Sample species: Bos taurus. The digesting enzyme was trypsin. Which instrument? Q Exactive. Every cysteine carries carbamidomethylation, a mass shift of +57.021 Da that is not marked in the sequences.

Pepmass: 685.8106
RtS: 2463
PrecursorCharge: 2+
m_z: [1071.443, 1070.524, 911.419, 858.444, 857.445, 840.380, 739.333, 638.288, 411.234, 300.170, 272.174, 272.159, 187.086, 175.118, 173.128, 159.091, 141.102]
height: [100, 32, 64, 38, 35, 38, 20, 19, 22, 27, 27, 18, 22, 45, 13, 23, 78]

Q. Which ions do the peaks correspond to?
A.
- y(1), 175.118
- y(5), 638.288
- y(6), 739.333
- y(7), 840.380
- y(8), 911.419
- y(9), 1071.443
- b(2), 300.170
- a(2), 272.174
- immonium W, 159.091

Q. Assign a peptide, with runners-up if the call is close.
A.
1. LWCATTANYDR, probability 99%

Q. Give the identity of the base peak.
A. m/z 1071.443 is due to y(9), that is, the last 9 residues (CATTANYDR), charge 1+.

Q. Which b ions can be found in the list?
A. b2.

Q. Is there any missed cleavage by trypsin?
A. None.

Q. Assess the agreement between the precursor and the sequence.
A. The theoretical value, m/z 685.8115, yields a relative error of -1.3 ppm.